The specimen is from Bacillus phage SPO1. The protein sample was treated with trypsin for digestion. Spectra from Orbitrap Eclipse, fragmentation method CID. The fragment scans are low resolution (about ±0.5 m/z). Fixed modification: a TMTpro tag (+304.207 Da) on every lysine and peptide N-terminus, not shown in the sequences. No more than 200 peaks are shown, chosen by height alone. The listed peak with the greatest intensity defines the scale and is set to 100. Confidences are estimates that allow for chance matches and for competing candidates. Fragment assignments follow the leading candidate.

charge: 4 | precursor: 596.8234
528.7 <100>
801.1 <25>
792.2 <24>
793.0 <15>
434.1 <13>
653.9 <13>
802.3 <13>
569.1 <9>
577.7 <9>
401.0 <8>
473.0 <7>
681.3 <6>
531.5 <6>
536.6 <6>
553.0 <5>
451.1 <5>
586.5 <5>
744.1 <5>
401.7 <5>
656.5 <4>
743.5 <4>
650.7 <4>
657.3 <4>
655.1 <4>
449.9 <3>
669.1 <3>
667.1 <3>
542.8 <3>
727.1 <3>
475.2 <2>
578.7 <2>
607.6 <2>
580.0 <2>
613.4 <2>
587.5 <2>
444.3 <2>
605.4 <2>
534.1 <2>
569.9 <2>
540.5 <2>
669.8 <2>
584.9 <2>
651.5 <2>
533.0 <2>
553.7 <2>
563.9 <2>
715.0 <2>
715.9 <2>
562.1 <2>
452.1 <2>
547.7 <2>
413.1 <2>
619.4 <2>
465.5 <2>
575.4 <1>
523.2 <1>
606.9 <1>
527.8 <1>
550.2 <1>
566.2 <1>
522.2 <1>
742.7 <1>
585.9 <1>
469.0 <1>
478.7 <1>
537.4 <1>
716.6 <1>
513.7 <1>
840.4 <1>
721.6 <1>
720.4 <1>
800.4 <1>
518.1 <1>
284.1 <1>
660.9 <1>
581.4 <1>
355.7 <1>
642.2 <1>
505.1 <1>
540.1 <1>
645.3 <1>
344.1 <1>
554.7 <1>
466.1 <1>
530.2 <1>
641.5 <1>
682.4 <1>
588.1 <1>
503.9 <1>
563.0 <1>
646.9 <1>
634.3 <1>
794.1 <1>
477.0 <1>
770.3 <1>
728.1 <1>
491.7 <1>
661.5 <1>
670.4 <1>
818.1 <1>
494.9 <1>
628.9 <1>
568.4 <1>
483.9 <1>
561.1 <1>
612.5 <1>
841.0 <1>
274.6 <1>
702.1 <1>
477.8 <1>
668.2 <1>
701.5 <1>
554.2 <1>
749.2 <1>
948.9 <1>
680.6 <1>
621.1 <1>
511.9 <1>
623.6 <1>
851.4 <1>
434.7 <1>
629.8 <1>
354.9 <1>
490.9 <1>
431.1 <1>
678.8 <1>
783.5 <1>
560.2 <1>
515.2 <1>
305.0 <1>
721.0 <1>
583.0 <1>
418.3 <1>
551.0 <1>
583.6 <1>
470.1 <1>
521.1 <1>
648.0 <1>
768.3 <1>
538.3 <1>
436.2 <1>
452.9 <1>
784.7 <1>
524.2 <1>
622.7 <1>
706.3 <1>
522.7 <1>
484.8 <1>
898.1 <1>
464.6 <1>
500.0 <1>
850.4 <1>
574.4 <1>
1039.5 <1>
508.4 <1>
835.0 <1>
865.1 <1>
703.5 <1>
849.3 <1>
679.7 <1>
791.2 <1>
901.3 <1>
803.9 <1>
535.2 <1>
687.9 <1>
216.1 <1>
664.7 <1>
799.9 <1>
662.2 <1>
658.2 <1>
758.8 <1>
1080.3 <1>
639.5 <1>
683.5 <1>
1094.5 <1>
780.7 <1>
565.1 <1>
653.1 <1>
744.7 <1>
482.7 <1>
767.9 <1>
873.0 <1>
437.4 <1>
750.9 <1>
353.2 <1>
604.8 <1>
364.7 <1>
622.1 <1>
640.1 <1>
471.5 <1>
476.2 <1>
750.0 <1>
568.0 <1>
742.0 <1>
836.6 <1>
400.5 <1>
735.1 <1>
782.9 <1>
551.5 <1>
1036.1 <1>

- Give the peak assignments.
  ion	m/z
y1	451.1
y5 2+	444.3
y7 2+	536.6
y9 2+	650.7
y12 2+	792.2
y12 3+	528.7
b3	653.9
b4	801.1
y3-H2O	669.1
y1-NH3 or y9 3+	434.1
y13 3+ or y8-NH3 2+	577.7
y1 13C	452.1
b3 13C	655.1
b4 13C	802.3

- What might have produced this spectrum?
  DAYFPGEEVQGTVHVK (almost certain)

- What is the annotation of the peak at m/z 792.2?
  Peak m/z 792.2 -> y12 2+: the last 12 residues (PGEEVQGTVHVK), charge 2+.

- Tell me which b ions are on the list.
  b3 and b4.

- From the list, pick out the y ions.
  y1, y5, y7, y9 and y12.

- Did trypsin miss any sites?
  No missed sites.